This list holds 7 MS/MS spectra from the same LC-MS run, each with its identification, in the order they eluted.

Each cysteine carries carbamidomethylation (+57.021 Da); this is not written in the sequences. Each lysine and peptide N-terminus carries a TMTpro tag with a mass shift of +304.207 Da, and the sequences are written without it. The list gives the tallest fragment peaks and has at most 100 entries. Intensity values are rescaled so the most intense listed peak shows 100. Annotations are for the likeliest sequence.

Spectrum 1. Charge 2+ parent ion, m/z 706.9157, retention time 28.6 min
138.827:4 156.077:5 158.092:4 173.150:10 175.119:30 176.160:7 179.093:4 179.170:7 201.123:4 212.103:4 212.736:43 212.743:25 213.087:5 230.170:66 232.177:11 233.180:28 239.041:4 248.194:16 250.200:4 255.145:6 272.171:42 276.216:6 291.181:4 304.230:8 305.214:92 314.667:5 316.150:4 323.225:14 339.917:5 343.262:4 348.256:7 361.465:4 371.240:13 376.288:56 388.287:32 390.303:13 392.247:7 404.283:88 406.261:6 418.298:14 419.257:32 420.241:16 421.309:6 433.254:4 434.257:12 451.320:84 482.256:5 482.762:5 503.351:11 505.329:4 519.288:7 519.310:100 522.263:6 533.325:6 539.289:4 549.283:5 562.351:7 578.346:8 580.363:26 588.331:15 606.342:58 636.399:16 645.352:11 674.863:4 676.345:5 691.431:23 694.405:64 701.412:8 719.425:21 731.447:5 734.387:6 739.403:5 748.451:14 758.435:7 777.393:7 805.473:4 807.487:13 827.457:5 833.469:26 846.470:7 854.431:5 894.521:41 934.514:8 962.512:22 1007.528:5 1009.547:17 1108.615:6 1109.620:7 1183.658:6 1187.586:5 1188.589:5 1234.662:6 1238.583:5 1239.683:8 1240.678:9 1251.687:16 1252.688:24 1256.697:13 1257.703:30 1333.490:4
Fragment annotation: 201.123 is internal-SI, 305.214 is tag ion, 316.150 is internal-DSI, 376.288 is a1, 404.283 is b1, 451.320 is y1, 519.310 is b2, 562.351 is y2-18, 578.346 is a3, 580.363 is y2, 588.331 is b3-18, 606.342 is b3, 691.431 is a4, 694.405 is y3, 701.412 is b4-18, 719.425 is b4, 805.473 is a5, 807.487 is y4, 833.469 is b5, 894.521 is y5, 934.514 is a6, 962.512 is b6, 1009.547 is y6
Peptide: VDSINEK [near certain]
Chemical formula: C49[13C]14H107N11[15N]4O20
Precursor neutral mass: 1411.817 Da
Order not fixed by the main ion series: none

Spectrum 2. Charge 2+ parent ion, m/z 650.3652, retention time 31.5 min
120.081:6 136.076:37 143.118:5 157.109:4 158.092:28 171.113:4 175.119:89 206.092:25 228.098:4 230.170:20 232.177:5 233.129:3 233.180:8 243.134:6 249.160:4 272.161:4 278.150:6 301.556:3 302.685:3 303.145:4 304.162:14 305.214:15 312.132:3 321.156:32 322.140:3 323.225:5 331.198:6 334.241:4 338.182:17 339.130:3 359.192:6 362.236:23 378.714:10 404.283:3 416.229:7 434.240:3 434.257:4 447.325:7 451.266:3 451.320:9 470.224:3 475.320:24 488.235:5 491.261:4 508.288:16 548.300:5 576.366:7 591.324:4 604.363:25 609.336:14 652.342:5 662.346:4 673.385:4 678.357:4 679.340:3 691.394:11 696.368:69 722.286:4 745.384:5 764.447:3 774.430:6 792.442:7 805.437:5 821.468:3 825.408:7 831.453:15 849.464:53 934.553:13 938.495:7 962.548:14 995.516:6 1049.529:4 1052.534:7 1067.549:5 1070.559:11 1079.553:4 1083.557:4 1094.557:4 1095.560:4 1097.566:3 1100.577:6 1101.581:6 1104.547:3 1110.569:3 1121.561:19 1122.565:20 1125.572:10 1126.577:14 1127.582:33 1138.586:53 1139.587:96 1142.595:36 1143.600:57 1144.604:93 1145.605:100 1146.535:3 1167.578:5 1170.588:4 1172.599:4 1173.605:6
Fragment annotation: 136.076 is Imm-Y, 157.109 is y1-18, 158.092 is y1-17, 175.119 is y1, 272.161 is internal-TGI, 305.214 is tag ion, 321.156 is y2-17, 334.241 is a1, 338.182 is y2, 359.192 is internal-STGI, 362.236 is b1, 434.240 is y3-17, 447.325 is a2, 451.266 is y3, 475.320 is b2, 491.261 is y4-17, 508.288 is y4, 576.366 is a3, 591.324 is y5-18, 604.363 is b3, 609.336 is y5, 673.385 is b4-18, 678.357 is y6-18, 679.340 is y6-17, 691.394 is b4, 696.368 is y6, 764.447 is a5, 774.430 is b5-18, 792.442 is b5, 821.468 is a6, 825.408 is y7, 831.453 is b6-18, 849.464 is b6, 934.553 is a7, 938.495 is y8, 962.548 is b7
Peptide: GLESTGIYR [near certain]
Chemical formula: C51[13C]7H95N13[15N]2O18
Precursor neutral mass: 1298.716 Da
Order not fixed by the main ion series: none

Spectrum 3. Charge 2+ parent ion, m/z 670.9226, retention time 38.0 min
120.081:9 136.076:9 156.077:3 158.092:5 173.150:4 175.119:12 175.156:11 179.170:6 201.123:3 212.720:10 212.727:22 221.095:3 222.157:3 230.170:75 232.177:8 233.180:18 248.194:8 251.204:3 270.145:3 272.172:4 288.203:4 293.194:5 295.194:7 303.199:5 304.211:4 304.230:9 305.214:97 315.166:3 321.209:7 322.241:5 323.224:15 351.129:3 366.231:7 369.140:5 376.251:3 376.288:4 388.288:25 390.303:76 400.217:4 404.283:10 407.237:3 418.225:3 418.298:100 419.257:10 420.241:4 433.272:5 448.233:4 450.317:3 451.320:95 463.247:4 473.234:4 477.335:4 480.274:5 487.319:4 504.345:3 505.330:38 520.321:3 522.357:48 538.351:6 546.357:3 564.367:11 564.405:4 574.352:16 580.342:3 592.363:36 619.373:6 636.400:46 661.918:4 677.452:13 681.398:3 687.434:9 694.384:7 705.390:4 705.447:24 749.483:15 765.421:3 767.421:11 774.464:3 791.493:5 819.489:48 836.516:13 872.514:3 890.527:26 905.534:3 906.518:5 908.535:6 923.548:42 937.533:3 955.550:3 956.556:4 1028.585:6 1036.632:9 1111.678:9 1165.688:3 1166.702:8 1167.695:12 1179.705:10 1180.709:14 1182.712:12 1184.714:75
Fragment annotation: 201.123 is internal-SL, 305.214 is tag ion, 315.166 is internal-SLN, 390.303 is a1, 418.298 is b1, 451.320 is y1, 477.335 is a2, 487.319 is b2-18, 504.345 is y2-18, 505.330 is b2, 522.357 is y2, 564.367 is a3, 574.352 is b3-18, 592.363 is b3, 619.373 is y3-17, 636.400 is y3, 661.918 is p-18^2, 677.452 is a4, 687.434 is b4-18, 705.447 is b4, 749.483 is y4, 791.493 is a5, 819.489 is b5, 836.516 is y5, 872.514 is b6-18, 890.527 is b6, 905.534 is y6-18, 906.518 is y6-17, 923.548 is y6
Peptide: ISSLNAK [near certain]
Chemical formula: C47[13C]14H107N11[15N]4O17
Precursor neutral mass: 1339.831 Da
Order not fixed by the main ion series: none

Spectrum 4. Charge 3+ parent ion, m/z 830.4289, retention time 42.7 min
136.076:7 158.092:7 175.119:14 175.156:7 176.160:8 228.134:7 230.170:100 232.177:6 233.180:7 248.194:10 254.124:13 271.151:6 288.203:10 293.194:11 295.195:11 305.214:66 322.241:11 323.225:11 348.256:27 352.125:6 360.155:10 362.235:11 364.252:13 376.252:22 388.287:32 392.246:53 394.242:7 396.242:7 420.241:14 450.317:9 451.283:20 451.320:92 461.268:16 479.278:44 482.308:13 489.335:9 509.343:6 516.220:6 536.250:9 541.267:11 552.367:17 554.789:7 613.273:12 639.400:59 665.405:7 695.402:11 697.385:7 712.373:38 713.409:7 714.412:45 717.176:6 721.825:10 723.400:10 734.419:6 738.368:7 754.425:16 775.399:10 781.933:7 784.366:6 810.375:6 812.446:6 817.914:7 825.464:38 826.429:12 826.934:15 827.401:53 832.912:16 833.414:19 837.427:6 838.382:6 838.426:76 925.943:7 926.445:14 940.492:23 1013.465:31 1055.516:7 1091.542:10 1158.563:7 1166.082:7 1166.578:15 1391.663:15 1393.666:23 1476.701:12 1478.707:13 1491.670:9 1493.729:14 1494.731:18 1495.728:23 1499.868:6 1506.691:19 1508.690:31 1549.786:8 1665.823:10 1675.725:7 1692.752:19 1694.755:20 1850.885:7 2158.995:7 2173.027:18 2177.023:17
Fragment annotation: 305.214 is tag ion, 360.155 is internal-PFD, 364.252 is a1, 392.246 is b1, 451.283 is a2, 451.320 is y1, 461.268 is b2-18, 479.278 is b2, 552.367 is y2, 554.789 is b7^2, 639.400 is y3, 695.402 is a4, 723.400 is b4, 754.425 is y4, 775.399 is b11^2, 817.914 is y12-17^2, 825.464 is y5, 826.429 is y12^2, 826.934 is y12^2 13C, 832.912 is b12^2, 833.414 is b12^2 13C, 838.426 is b5, 925.943 is b14^2, 926.445 is b14^2 13C, 940.492 is y6, 1055.516 is y7, 1091.542 is b7-17, 1549.786 is b11, 1850.885 is b14
Peptide: SSPFDNRLNVDDADSTK [near certain]
Chemical formula: C93[13C]14H171N25[15N]4O38
Precursor neutral mass: 2488.265 Da
Order not fixed by the main ion series: P3-F4, N6-R7, L8-V10

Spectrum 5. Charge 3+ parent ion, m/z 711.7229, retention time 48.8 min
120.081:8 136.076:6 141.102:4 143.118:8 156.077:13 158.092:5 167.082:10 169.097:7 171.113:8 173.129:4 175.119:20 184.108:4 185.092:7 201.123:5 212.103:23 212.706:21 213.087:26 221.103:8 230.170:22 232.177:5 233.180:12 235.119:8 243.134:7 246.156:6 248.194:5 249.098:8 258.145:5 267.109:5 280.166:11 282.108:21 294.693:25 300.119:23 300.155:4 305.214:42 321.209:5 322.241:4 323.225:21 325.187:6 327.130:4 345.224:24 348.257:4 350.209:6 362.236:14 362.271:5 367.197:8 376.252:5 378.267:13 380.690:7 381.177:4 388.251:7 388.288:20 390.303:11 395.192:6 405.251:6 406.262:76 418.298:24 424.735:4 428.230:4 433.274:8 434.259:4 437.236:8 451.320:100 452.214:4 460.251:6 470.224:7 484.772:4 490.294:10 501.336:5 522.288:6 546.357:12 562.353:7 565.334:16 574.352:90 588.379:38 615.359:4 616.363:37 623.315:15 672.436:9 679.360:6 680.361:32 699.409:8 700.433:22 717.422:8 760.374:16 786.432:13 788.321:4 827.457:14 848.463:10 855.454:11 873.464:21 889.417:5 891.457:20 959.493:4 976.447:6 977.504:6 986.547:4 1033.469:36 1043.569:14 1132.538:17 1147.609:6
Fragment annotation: 258.145 is internal-SLG, 282.108 is internal-PDS-18, 294.693 is y2^2, 300.119 is internal-PDS, 300.155 is internal-GLE, 305.214 is tag ion, 350.209 is y3-18^2, 378.267 is a1, 381.177 is internal-PAPD, 406.262 is b1, 424.735 is y4^2, 451.320 is y1, 470.224 is internal-PDSLG, 546.357 is a3, 574.352 is b3, 588.379 is y2, 699.409 is y3-18, 717.422 is y3, 786.432 is b5, 848.463 is y4, 855.454 is b6-18, 873.464 is b6, 959.493 is y5-18, 977.504 is y5, 986.547 is b7, 1043.569 is b8, 1147.609 is y7
Peptide: TPAPDSLGLEMEHK [near certain]
Chemical formula: C81[13C]14H155N19[15N]4O29S
Precursor neutral mass: 2132.147 Da
Order not fixed by the main ion series: P2-A3, P4-D5
Probable co-eluting peptide: IM[+15.9949]DPNIVGSEHYDVAR, 3+, precursor 712.69. Ions: 175.119 is y1, 246.156 is y2, 345.224 is y3, 460.251 is y4, 565.334 is b2, 623.315 is y5, 680.361 is b3, 760.374 is y6, 889.417 is y7, 891.457 is b5, 976.447 is y8, 1033.469 is y9, 1132.538 is y10

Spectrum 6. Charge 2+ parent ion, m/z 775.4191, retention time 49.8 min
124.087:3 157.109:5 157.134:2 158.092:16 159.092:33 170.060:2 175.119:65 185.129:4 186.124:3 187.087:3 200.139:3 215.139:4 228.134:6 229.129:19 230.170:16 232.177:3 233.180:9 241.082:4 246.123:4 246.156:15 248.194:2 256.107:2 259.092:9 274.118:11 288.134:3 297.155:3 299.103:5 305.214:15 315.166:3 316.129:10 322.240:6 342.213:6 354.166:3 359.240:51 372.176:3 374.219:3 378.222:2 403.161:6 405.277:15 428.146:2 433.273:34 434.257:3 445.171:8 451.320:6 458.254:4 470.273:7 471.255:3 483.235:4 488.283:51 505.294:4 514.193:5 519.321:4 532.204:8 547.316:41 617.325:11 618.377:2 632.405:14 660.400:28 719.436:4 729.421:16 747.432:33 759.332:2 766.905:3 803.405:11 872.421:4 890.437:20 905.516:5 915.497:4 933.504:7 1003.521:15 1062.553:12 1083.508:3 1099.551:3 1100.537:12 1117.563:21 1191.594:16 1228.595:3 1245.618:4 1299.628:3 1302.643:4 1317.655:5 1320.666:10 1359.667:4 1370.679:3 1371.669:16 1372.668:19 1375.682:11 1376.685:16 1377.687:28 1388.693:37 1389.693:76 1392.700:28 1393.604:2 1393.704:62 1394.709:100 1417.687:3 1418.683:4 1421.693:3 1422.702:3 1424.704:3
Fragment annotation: 157.109 is y1-18, 157.134 is internal-IA-28, 158.092 is y1-17, 159.092 is Imm-W, 175.119 is y1, 185.129 is internal-IA, 200.139 is internal-NL-28, 228.134 is internal-NL, 229.129 is y2-17, 241.082 is internal-EE-18, 246.123 is internal-SW-28, 246.156 is y2, 256.107 is internal-SW-18, 259.092 is internal-EE, 274.118 is internal-SW, 288.134 is internal-WE-28, 297.155 is internal-NLS-18, 305.214 is tag ion, 315.166 is internal-NLS, 316.129 is internal-WE, 342.213 is y3-17, 354.166 is internal-EEI-18, 359.240 is y3, 372.176 is internal-EEI, 403.161 is internal-SWE, 405.277 is a1, 433.273 is b1, 445.171 is internal-WEE, 470.273 is y4-18, 471.255 is y4-17, 488.283 is y4, 519.321 is a2, 532.204 is internal-SWEE, 547.316 is b2, 617.325 is y5, 632.405 is a3, 660.400 is b3, 719.436 is a4, 729.421 is b4-18, 747.432 is b4, 766.905 is p-17^2, 803.405 is y6, 872.421 is y7-18, 890.437 is y7, 905.516 is a5, 915.497 is b5-18, 933.504 is b5, 1003.521 is y8, 1062.553 is b6, 1099.551 is y9-18, 1100.537 is y9-17, 1117.563 is y9, 1191.594 is b7
Peptide: QNLSWEEIAR [near certain]
Chemical formula: C62[13C]7H109N17[15N]2O21
Precursor neutral mass: 1548.824 Da
Order not fixed by the main ion series: none

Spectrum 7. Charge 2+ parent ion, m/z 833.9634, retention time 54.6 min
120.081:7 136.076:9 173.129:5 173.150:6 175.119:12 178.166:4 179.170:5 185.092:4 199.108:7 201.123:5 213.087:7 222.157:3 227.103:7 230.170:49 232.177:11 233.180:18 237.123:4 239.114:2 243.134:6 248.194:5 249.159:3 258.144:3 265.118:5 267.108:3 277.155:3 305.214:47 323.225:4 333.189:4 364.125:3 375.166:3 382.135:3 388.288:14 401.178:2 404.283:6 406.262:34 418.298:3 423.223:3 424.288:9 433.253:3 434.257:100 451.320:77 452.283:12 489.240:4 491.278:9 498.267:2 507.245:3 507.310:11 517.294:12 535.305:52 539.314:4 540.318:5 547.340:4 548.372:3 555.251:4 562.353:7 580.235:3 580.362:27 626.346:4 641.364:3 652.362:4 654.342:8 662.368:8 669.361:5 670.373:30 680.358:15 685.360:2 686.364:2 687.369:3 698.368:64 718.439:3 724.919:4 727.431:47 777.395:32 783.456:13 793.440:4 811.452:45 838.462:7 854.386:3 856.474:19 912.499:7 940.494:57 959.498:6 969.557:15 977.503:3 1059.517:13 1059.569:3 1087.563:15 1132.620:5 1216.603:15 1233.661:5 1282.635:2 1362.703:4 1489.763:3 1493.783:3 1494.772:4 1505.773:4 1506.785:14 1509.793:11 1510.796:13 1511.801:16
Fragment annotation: 120.081 is Imm-F, 136.076 is Imm-Y, 237.123 is internal-TY-28, 243.134 is internal-LE, 249.159 is internal-YL-28, 265.118 is internal-TY, 277.155 is internal-YL, 305.214 is tag ion, 406.262 is a1, 434.257 is b1, 451.320 is y1, 507.245 is internal-TYLE, 507.310 is a2, 517.294 is b2-18, 535.305 is b2, 562.353 is y2-18, 580.362 is y2, 670.373 is a3, 680.358 is b3-18, 698.368 is b3, 727.431 is y3, 783.456 is a4, 793.440 is b4-18, 811.452 is b4, 838.462 is y4-18, 856.474 is y4, 912.499 is a5, 940.494 is b5, 969.557 is y5, 1059.569 is a6, 1087.563 is b6, 1132.620 is y6, 1216.603 is b7, 1233.661 is y7
Peptide: ETYLEFEK [near certain]
Chemical formula: C65[13C]14H121N11[15N]4O23
Precursor neutral mass: 1665.912 Da
Order not fixed by the main ion series: none

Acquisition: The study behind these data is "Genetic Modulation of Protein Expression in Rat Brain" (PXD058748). The analysed material came from Rattus norvegicus. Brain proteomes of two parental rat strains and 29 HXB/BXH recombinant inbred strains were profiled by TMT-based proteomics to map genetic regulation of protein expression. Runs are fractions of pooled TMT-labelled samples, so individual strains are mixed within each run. Proteolysis was carried out with trypsin. Tandem mass spectra were obtained on Orbitrap Fusion by means of HCD fragmentation.